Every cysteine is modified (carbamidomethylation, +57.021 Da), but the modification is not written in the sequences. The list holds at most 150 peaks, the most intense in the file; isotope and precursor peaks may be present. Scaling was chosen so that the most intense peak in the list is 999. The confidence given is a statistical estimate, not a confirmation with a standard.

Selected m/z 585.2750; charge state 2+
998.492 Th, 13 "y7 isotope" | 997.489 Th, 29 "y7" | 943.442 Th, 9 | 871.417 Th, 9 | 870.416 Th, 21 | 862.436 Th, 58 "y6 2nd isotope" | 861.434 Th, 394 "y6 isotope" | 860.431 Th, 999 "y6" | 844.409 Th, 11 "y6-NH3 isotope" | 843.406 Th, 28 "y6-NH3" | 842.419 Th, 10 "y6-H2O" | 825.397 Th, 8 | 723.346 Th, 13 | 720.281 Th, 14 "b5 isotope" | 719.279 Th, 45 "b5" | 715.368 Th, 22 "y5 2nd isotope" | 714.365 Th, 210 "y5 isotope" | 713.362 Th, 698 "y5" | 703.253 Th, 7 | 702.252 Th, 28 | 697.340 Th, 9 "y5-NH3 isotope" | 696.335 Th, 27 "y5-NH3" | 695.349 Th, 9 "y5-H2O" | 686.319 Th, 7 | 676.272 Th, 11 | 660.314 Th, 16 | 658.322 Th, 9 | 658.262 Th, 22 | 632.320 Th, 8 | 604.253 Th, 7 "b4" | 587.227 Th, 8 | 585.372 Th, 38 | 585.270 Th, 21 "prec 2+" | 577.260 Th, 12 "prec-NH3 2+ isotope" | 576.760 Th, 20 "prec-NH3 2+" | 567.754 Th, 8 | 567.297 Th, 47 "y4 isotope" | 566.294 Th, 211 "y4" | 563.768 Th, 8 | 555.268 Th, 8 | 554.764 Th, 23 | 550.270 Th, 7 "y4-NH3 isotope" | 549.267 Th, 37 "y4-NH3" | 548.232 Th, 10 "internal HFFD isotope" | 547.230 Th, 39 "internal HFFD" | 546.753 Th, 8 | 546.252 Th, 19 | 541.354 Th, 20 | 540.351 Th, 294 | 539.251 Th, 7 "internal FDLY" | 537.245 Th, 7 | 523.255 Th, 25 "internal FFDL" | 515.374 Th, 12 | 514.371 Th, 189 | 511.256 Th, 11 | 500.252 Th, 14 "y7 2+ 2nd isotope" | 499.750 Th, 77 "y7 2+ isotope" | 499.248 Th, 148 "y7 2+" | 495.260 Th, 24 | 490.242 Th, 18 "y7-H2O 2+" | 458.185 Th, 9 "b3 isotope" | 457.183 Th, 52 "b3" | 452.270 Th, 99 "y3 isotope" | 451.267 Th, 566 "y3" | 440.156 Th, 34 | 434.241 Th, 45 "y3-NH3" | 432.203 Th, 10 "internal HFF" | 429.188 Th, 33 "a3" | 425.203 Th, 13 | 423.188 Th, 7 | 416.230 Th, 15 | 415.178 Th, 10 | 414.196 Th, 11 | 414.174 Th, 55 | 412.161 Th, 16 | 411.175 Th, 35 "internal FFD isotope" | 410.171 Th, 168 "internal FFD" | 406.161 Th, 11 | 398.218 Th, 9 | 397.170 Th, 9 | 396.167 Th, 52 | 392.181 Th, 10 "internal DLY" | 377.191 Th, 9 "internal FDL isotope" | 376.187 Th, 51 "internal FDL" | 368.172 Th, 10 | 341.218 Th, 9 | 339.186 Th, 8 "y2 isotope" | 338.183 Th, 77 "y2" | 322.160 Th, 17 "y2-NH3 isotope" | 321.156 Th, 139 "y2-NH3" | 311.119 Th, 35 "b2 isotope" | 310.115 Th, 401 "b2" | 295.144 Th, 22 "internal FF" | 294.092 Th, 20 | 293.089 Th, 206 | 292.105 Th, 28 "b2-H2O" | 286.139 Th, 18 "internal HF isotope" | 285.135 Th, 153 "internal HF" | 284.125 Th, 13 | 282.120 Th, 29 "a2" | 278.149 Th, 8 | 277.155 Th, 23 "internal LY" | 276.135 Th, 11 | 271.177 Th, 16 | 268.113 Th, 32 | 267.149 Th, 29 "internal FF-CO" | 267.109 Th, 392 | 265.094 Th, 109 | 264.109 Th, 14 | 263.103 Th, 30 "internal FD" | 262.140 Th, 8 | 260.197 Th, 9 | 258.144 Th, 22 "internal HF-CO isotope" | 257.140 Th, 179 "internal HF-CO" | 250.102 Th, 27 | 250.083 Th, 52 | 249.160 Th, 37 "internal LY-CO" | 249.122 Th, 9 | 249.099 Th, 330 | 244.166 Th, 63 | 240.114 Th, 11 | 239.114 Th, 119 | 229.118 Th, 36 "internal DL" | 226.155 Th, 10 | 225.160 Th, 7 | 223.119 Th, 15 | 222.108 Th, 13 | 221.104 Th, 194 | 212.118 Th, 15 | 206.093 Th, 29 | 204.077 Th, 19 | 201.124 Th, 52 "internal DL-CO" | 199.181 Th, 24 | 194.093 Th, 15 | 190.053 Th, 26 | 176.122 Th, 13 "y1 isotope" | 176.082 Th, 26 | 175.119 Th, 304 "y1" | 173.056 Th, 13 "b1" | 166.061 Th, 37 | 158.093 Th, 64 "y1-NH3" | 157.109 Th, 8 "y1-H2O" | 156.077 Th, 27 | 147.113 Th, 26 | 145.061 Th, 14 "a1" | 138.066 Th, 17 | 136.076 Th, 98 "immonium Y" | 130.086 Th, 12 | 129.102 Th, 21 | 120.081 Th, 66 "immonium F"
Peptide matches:
1. [+43.0058]-EHFFDLYR 0.99
Modifications: carbamylation on the N-terminus; Molecular formula: C55H72N14O15; Monoisotopic mass: 1168.5302 Da; Precursor mass error: +4.5 ppm; Explained intensity: 67%; Cleavages seen: 7 of 7; Protein match: Ankyrin-2 (ANK2, Q01484); Protein positions: 3465-3472; Species: Homo sapiens; Observed mass: 1168.535 Da; Order not shown by the fragments: none

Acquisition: The origin of the sample is Homo sapiens. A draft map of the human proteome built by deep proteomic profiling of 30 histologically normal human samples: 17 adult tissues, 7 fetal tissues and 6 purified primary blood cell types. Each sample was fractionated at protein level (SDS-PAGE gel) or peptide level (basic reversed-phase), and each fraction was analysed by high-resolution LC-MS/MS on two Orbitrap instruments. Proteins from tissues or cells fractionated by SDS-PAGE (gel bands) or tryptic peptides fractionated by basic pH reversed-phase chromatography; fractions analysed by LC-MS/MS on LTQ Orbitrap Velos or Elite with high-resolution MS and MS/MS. Sample conditions: clinical group: histologically normal; time: fetal; material: brain; extract: basic reversed-phase peptide fractionation; method: basic reversed-phase fractionation, LTQ Orbitrap Elite; fraction: 24. Digested with trypsin. The experiment used HCD for fragmentation.